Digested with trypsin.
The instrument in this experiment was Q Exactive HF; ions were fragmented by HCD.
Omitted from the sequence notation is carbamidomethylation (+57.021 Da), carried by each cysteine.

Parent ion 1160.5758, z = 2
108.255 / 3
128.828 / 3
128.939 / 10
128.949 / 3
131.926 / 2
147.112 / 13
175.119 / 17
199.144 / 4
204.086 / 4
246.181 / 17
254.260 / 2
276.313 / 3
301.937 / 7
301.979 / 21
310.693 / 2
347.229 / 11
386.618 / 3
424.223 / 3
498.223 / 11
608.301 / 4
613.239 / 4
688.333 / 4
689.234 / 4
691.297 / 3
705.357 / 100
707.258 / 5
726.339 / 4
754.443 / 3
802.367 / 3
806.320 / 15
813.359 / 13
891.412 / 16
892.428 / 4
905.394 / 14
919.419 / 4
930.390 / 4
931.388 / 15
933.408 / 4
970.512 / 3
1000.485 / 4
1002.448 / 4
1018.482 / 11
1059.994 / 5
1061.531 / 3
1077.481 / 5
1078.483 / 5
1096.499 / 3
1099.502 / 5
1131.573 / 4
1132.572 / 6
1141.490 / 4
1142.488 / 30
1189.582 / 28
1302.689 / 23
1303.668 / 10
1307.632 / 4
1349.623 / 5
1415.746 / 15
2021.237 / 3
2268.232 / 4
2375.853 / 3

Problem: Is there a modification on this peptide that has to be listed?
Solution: Yes. On the peptide: oxidation on M5.

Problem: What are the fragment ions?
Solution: 147.11: y(1), 424.22: y(3), 608.30: y(5), 705.36: y(6), 891.41: y(8), 1132.57: y(10), 1189.58: y(11), 1302.69: y(12), 1415.75: y(13), 199.14: b(2), 691.30: b(6), 806.32: b(7), 905.39: b(8), 1018.48: b(9), 1131.57: b(10), 688.33: y(6)-NH3, 1002.45: y(9)-NH3, 1000.49: b(9)-H2O

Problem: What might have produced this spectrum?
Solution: {"VVEDM(ox)TDVILGLQGEPPSNYK": "confident"}